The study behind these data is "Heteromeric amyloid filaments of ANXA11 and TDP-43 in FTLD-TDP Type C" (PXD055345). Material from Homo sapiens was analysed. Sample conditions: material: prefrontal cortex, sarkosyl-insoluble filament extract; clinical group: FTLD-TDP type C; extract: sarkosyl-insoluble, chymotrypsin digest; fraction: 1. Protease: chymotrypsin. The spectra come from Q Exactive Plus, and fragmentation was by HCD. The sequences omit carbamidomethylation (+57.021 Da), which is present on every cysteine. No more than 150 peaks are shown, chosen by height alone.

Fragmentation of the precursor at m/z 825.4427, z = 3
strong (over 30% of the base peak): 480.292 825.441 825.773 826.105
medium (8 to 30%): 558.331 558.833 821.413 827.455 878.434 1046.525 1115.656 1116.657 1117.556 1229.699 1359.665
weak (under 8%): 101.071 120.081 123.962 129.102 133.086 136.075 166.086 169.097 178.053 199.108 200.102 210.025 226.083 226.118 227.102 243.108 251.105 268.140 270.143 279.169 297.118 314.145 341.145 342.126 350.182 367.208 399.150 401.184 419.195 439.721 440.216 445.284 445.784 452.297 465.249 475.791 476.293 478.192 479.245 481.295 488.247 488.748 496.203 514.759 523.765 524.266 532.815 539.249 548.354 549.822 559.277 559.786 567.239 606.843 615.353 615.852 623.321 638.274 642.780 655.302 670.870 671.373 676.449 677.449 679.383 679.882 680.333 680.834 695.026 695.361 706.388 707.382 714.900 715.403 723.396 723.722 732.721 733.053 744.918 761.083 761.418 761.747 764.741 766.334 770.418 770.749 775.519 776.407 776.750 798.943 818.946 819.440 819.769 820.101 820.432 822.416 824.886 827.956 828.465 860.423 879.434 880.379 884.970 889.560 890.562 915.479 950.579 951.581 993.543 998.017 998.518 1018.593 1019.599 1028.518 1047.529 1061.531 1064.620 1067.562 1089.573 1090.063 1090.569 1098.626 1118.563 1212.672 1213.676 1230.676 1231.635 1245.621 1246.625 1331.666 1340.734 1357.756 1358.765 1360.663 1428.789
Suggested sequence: [-17.0265]-QRVIPEDGPAAQNPENVKRLLF
Confidence: 99%
Could also be: none close
Elemental formula: C110H176N32O33 | Error: -0.6 ppm | Intensity explained: 85% | Bonds covered: 18 of 21 | Protein: 2-oxoglutarate dehydrogenase complex component E1 (OGDH, Q02218) | Protein positions: 882-903 | Neutral mass: 2473.306 Da
Ion assignments:
ion	m/z
prec³⁺ isotope	825.773
prec³⁺	825.441
b4	480.292
prec³⁺ 2nd isotope	826.105
y9	1115.656
y9²⁺	558.331
b7	821.413
b8	878.434
b10	1046.525
y9 isotope	1116.657
b11	1117.556
b13	1359.665
y10	1229.699
y9²⁺ isotope	558.833
y15²⁺	827.455
b12	1245.621
y15²⁺ isotope	827.956
b9²⁺	488.247
prec-NH3³⁺ isotope	820.101
y7	889.560
b10²⁺	523.765
prec-NH3³⁺	819.769
y10²⁺	615.353
y5	676.449
b8 isotope	879.434
b4 isotope	481.295
b13 isotope	1360.663
b7 isotope	822.416
y18²⁺	998.017
b10 isotope	1047.529
b6	706.388
y4	548.354
b11 isotope	1118.563
y18²⁺ isotope	998.518
y11	1357.756
immonium Q	101.071
int PEDGPA	567.239
b12 isotope	1246.625
int AQ	200.102
y1	166.086
y8	1018.593
immonium F	120.081
int PEDGP	496.203
a4	452.297
y7²⁺	445.284
b2	268.140
b8²⁺	439.721
y10²⁺ isotope	615.852
int NPE	341.145
b13²⁺	680.333
y12²⁺	714.900
int PE	227.102
y10-NH3	1212.672
int QN	243.108
b10²⁺ isotope	524.266
prec-H2O³⁺	819.440
y6	775.519
b9²⁺ isotope	488.748
y11-NH3²⁺	670.870
y11-NH3	1340.734
b8-H2O	860.423
y7 isotope	890.562
y11²⁺	679.383
b9-H2O²⁺	479.245
prec-NH3³⁺ 2nd isotope	820.432
y9-NH3	1098.626
b20-H2O²⁺	1089.573
y12²⁺ isotope	715.403
b10-H2O²⁺	514.759
int PA	169.097
y11 isotope	1358.765
y8 isotope	1019.599
int PENV	440.216
b10-H2O	1028.518
int PEDG	399.150
y12	1428.789
b3	367.208
y5 isotope	677.449
b13²⁺ isotope	680.834
y11²⁺ isotope	679.882
int PE-CO	199.108
int PED	342.126
y16²⁺	884.970
y2	279.169
int AQN	314.145
y9-NH3²⁺	549.822
y15-NH3²⁺	818.946
y10-NH3 isotope	1213.676
y10-NH3²⁺	606.843
y15²⁺ 2nd isotope	828.465
int GPA	226.118
y11-NH3²⁺ isotope	671.373
y14²⁺	798.943
a13	1331.666
b3-NH3	350.182
y7²⁺ isotope	445.784